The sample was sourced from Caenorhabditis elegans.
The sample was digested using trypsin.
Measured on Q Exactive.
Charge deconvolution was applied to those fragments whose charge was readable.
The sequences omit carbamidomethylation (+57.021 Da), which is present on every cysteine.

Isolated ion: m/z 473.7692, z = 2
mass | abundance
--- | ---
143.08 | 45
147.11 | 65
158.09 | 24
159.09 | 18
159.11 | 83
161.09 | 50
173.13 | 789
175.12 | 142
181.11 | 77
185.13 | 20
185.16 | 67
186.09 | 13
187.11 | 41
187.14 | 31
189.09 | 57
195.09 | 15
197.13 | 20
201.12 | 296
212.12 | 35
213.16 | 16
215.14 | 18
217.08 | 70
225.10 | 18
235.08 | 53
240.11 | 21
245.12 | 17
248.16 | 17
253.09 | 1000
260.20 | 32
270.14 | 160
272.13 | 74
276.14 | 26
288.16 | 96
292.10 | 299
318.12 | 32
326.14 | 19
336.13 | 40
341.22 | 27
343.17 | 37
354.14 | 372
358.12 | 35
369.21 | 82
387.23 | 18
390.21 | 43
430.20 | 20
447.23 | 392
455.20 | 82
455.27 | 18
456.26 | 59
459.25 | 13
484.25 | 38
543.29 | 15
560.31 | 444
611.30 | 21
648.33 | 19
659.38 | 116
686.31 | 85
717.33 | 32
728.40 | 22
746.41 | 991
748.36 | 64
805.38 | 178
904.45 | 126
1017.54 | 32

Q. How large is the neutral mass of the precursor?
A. The neutral mass is 945.524 Da, from (m/z − 1.00728) × 2.

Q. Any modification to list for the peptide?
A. No.

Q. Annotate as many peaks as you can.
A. [(175.12, "y1 +R"), (390.21, "y4 +GAS"), (447.23, "y5 +G"), (560.31, "y6 +I"), (659.38, "y7 +V"), (746.41, "y8 +S"), (201.12, "b2 +TV"), (288.16, "b3 +S"), (387.23, "b4 +V"), (158.09, "y1-NH3"), (245.12, "y2-NH3"), (430.20, "y5-NH3"), (543.29, "y6-NH3"), (728.40, "y8-H2O"), (270.14, "b3-H2O"), (369.21, "b4-H2O"), (173.13, "a2"), (159.11, "int. VS-CO"), (185.16, "int. VI-CO"), (186.09, "int. GGA"), (187.11, "int. VS"), (213.16, "int. VI")]

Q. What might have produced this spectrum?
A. TVSVIGGASR
P(correct): 99%

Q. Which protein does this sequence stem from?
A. Probable ATP-dependent RNA helicase DDX23 (ddx-23, Q95QN2), residues 409 to 418.

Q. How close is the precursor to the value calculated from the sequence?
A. The calculated m/z is 473.7694, so the error is -0.5 ppm.

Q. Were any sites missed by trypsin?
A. There are none.